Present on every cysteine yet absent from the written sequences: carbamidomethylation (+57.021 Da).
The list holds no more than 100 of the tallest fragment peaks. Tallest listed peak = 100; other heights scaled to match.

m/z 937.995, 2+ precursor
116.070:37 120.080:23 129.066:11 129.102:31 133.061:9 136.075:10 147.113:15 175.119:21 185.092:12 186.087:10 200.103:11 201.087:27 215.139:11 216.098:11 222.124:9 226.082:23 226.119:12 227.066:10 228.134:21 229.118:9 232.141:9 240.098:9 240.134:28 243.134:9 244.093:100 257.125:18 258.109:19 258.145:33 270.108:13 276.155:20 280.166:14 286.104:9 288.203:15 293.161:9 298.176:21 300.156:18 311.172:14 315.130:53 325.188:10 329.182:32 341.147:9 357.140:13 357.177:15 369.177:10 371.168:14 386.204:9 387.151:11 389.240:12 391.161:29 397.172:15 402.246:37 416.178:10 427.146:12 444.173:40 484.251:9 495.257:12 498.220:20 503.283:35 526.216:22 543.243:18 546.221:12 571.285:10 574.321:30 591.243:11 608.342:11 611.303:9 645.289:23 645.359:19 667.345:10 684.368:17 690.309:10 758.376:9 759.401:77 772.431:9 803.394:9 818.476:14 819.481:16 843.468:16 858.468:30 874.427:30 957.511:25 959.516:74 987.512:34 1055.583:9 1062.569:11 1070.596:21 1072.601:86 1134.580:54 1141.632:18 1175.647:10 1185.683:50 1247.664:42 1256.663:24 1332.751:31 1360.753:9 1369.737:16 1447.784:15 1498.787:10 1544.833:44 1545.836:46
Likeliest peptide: VGE(me)NEFILTVNAANIEK
Match confidence: 0.85
Mods: methylation on E3; Molecular formula: C83H135N21O28; Calculated monoisotopic mass: 1873.9785 Da; Explained intensity: 40%; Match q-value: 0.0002; Protein match: Aminomethyltransferase (gcvT, A0A246ET92); Species: Prevotella intermedia; Observed mass: 1873.975 Da
Peaks accounted for: Imm-F (120.080) | a2 (129.102) | y1 (147.113) | internal-NAA (257.125) | y2-H2O (258.145) | y2 (276.155) | b3 (300.156) | internal-GE(me)N (315.130) | internal-NIE (357.177) | internal-NAAN (371.168) | internal-TVNA (386.204) | internal-E(me)NE (387.151) | y3 (389.240) | internal-NEF (391.161) | b4-NH3 (397.172) | internal-GE(me)NE (444.173) | y4 (503.283) | b5-NH3 (526.216) | b5 (543.243) | y5 (574.321) | y6 (645.359) | b6 (690.309) | y7 (759.401) | b7 (803.394) | y8 (858.468) | y9 (959.516) | y10-NH3 (1055.583) | y10 (1072.601) | y11 (1185.683) | y12 (1332.751)

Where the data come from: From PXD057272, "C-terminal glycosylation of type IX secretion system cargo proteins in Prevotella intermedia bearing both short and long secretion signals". This one is from Prevotella intermedia ATCC 25611 = DSM 20706. The study characterises C-terminal glycosylation and signal cleavage of type IX secretion system cargo proteins in Prevotella intermedia, which carry short or long C-terminal signal domains. Membrane and outer membrane vesicle fractions were partially deglycosylated, separated by SDS-PAGE into gel segments and analysed by LC-MS/MS; culture fluid proteins below 10 kDa were analysed to locate cleavage sites. Experimental condition: strain: ATCC 25611; medium: brain-heart infusion and tryptic soy broth with hemin, vitamin K and cysteine; time: 24 h growth. The peptides come from proteins digested with trypsin. Acquired on Orbitrap Fusion Lumos.